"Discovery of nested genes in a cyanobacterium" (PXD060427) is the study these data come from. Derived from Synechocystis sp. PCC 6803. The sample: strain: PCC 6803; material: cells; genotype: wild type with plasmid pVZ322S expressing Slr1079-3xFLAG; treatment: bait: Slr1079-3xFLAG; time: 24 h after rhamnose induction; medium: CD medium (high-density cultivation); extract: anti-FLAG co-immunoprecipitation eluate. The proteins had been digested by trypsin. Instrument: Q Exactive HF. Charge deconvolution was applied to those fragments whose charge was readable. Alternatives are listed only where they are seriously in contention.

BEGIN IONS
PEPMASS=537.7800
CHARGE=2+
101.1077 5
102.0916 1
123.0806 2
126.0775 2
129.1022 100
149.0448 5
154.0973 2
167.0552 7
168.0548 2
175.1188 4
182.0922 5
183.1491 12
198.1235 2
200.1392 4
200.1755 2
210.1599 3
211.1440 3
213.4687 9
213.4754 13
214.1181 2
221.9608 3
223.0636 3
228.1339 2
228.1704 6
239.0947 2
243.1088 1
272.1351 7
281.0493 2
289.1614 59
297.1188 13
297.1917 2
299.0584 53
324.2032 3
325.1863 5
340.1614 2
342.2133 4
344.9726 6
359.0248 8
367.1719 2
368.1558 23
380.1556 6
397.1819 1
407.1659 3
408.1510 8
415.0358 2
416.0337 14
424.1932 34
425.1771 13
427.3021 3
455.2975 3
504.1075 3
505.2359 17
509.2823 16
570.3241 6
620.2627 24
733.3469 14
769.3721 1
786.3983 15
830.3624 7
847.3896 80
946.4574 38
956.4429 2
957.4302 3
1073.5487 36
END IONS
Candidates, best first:
1. KVNIDTDNR (confidence 99%)
Mods: none
Calculated monoisotopic mass: 1073.5465 Da
Precursor error: -1.0 ppm
Share of listed intensity explained: 43%
Backbone bonds with an ion: 7 of 8
Protein match: Fructose-bisphosphate aldolase class 2 (fbaA, Q55664)
Residues: 273-281
Species: Synechocystis sp.
Order taken from the database: T6-D7
Assigned peaks:
175.12: y1
289.16: y2
505.24: y4
620.26: y5
733.35: y6
847.39: y7
946.46: y8
228.17: b2
342.21: b3
455.30: b4
570.32: b5
786.40: b7
272.14: y2-NH3
830.36: y7-NH3
210.16: b2-H2O
211.14: b2-NH3
324.20: b3-H2O
325.19: b3-NH3
769.37: b7-NH3
101.11: a1
200.18: a2
427.30: a4
200.14: internal-NI-CO
214.12: internal-VN
228.13: internal-NI